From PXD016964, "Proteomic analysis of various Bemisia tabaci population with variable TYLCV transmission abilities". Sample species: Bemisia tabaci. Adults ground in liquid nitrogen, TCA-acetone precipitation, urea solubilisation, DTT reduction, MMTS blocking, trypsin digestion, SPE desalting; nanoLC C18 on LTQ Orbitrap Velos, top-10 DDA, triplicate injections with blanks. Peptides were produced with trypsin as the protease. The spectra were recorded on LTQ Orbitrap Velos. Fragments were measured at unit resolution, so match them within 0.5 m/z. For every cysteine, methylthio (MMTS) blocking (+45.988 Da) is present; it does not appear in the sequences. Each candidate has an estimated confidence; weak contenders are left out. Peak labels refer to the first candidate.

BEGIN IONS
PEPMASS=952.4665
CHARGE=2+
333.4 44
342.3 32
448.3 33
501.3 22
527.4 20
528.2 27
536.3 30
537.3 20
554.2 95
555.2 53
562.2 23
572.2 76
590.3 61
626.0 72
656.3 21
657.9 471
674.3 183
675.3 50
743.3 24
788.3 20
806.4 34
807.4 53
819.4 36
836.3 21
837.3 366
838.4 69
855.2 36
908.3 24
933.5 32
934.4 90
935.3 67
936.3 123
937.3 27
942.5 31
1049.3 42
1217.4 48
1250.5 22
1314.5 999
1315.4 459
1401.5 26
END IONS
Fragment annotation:
y7 807.4
y8 +E 936.3
y9 +I 1049.3
y11 +PA 1217.4
y12 +P 1314.5
y12++ 657.9
b7 590.3
b10 +PPA 855.2
b10-H2O 837.3
a7 562.2
a15 1401.5
b10-H2O isotope 838.4
y8 isotope 937.3
Assignment: ASSSSGLPPAIEAM(ox)NQATR, 0.90
Modifications: oxidation on M14 | Formula: C77H130N24O30S | Precursor mass error: +4.2 ppm | Matched intensity: 59% | Bond coverage: 5 of 18 | Protein match: Uncharacterized protein (BEMITA_LOCUS3191, A0A9P0A0N4) | Observed mass: 1902.918 Da | Peptide ends: one end was not made by the enzyme